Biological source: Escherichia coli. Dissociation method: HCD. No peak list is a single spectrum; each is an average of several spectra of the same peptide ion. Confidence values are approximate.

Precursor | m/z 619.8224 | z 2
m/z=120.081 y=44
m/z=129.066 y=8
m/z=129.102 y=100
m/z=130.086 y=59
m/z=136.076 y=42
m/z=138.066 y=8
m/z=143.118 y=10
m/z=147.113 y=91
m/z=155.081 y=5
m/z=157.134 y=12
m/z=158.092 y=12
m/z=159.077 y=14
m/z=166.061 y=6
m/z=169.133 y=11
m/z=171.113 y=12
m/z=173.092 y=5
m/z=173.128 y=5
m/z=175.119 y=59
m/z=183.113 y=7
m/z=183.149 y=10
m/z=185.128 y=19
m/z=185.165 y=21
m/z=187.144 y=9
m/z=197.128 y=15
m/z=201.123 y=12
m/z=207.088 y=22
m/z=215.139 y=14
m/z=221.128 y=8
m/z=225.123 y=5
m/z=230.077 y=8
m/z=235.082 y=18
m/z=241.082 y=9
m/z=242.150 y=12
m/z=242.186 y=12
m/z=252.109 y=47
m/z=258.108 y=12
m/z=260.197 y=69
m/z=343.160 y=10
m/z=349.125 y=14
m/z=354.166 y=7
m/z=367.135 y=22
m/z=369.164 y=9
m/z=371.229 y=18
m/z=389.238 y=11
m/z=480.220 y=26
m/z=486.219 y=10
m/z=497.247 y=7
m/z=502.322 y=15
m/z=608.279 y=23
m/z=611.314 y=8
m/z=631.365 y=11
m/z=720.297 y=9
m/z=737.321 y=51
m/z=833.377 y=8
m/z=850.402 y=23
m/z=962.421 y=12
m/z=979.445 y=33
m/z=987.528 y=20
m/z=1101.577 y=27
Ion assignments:
  129.10 y1-H2O
  130.09 y1-NH3
  147.11 y1
  230.08 ND internal
  235.08 b2-NH3
  242.15 LQ internal
  242.19 y2-H2O
  252.11 b2
  258.11 QE internal
  260.20 y2
  343.16 NDL internal
  349.13 b3-H2O
  367.14 b3
  369.16 b6++
  371.23 y3-H2O
  389.24 y3
  480.22 b4
  486.22 DLQE internal
  502.32 y4
  608.28 b5
  611.31 p-NH3++
  631.37 y5
  720.30 b6-NH3
  737.32 b6
  833.38 b7-NH3
  850.40 b7
  962.42 b8-NH3
  979.45 b8
  987.53 y8
  1101.58 y9
Leading candidate: HNDLQELELK (almost certain, 99%)
Calculated mass: 1237.6303 Da; Explained intensity: 65%; Bonds covered: 9 of 9; Order not shown by the fragments: none